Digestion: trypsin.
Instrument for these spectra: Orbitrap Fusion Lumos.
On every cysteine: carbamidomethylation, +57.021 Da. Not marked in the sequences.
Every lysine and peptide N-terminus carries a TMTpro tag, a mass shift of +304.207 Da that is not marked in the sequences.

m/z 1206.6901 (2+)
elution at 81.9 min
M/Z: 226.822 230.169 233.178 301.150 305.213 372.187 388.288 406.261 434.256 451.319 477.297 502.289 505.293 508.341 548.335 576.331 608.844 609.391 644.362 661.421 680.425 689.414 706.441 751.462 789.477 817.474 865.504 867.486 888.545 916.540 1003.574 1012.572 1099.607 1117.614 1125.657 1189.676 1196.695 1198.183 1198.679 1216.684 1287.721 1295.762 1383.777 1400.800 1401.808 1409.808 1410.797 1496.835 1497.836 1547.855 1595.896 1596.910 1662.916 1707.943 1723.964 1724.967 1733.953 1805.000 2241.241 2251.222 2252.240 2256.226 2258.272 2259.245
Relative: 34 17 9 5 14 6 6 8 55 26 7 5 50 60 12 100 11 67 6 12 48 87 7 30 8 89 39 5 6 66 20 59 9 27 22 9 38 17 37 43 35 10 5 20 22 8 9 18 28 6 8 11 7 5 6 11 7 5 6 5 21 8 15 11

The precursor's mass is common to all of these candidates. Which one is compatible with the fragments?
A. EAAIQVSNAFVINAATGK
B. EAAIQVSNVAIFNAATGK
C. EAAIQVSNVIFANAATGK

Answer: B, EAAIQVSNVAIFNAATGK. Matched b and y ion counts: 20 for A, 25 for B and 22 for C.

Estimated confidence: firm
Fragment ions: 451.32: y1; 508.34: y2; 609.39: y3; 680.43: y4; 751.46: y5; 865.50: y6; 1012.57: y7; 1125.66: y8; 1196.70: y9; 1295.76: y10; 1409.81: y11; 1496.84: y12; 1595.90: y13; 1723.96: y14; 434.26: b1; 505.29: b2; 576.33: b3; 689.41: b4; 817.47: b5; 916.54: b6; 1003.57: b7; 1117.61: b8; 1216.68: b9; 1287.72: b10; 1400.80: b11; 1099.61: b8-H2O; 1198.68: b9-H2O; 1383.78: b11-NH3; 406.26: a1; 477.30: a2; 548.34: a3; 661.42: a4; 789.48: a5; 888.55: a6; 1198.18: p-NH3 2+; 301.15: internal VSN; 372.19: internal SNVA; 305.21: cleaved tag; 1401.81: b11 iso1; 1497.84: y12 iso1; 1596.91: y13 iso1; 1724.97: y14 iso1